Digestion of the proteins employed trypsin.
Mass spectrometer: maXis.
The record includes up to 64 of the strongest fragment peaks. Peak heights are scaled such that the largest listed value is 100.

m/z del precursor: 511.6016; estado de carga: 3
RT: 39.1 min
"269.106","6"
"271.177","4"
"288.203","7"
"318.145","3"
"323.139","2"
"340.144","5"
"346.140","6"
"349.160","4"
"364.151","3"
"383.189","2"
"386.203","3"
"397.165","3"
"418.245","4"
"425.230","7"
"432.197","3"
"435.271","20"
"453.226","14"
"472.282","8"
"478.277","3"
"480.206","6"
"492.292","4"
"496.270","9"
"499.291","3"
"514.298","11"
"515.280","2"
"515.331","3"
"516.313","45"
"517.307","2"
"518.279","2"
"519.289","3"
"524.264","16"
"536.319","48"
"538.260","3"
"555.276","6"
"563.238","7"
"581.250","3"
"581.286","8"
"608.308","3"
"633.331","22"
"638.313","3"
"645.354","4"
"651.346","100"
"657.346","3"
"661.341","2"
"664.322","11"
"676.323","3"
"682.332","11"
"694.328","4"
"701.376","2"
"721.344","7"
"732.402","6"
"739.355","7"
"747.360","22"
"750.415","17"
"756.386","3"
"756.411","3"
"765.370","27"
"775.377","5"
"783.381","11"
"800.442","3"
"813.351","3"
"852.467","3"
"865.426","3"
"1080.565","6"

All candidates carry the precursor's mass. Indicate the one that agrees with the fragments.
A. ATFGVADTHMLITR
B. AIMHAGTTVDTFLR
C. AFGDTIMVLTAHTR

Candidate B, AIMHAGTTVDTFLR. Compare the matched b and y ions: 0 for A, 11 for B and 0 for C.

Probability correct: 99%
Marked peaks: int MH (269.106); y2-17 (271.177); y2 (288.203); int MHA (340.144); int DTF-18 (346.140); int DTF (364.151); b8-18^2+ (383.189); int MHAG (397.165); y3-17 (418.245); a4 (425.230); y3 (435.271); b4 (453.226); a5 (496.270); y4-17 (519.289); b5 (524.264); y4 (536.319); b6 (581.286); y5-18 (633.331); y5 (651.346); b7-18 (664.322); b7 (682.332); y6-18 (732.402); y6 (750.415); b8-18 (765.370); b8 (783.381); y10 (1080.565)